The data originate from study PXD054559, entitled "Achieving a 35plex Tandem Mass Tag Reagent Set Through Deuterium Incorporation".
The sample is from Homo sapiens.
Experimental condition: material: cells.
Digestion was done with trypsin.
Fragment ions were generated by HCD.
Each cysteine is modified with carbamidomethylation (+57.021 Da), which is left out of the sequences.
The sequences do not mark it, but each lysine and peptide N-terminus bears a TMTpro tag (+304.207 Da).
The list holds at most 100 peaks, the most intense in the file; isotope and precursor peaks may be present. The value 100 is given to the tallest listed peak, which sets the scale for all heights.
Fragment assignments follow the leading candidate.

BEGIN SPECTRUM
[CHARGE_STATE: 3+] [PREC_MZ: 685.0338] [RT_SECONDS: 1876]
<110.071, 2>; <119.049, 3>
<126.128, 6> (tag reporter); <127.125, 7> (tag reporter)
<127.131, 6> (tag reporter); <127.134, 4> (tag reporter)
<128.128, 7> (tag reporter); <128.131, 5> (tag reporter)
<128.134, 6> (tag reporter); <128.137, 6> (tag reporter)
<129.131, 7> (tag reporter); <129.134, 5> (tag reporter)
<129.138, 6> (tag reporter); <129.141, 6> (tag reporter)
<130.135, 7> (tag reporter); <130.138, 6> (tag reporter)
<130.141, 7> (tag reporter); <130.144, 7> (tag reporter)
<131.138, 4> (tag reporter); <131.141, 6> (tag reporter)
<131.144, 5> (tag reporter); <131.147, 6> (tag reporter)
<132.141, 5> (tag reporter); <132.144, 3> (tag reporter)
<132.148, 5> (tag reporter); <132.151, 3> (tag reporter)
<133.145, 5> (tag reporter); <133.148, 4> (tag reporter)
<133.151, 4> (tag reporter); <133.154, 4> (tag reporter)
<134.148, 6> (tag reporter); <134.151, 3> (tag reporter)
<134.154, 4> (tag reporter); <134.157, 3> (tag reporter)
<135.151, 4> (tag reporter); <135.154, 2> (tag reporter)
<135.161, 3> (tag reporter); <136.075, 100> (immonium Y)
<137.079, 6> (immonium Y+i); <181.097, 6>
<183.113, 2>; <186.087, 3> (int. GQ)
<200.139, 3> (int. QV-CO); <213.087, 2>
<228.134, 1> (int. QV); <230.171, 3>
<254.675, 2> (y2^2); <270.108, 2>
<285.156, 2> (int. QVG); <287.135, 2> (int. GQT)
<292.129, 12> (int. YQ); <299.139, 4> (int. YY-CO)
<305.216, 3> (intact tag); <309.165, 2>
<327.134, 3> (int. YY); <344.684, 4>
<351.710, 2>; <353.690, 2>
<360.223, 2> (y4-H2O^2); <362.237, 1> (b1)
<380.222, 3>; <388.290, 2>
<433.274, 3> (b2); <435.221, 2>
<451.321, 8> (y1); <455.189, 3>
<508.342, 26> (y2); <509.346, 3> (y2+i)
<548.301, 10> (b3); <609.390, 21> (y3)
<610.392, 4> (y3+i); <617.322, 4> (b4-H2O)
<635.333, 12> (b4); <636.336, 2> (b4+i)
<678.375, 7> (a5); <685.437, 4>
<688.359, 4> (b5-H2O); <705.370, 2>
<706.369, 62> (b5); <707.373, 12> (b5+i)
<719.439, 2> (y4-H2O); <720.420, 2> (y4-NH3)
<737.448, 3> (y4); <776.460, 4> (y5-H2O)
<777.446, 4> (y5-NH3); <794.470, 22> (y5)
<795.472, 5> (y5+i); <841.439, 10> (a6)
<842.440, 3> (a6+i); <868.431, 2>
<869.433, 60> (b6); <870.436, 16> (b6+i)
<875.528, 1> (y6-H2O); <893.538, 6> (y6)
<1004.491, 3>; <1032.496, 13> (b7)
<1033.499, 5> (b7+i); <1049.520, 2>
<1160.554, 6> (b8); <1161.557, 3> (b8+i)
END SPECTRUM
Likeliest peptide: GADSAYYQVGQTGK
Estimated probability: 99%
Alternatives: none close
Modified residues: only the fixed ones; Monoisotopic mass: 2052.0773 Da; Error: +1.1 ppm; Backbone bonds with an ion: 13 of 13; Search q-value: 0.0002; Protein: 1-phosphatidylinositol 3-phosphate 5-kinase (PIKFYVE, Q9Y2I7); Residues: 1767-1780; Protein's organism: Homo sapiens; Observed mass: 2052.080 Da; Order taken from the database: none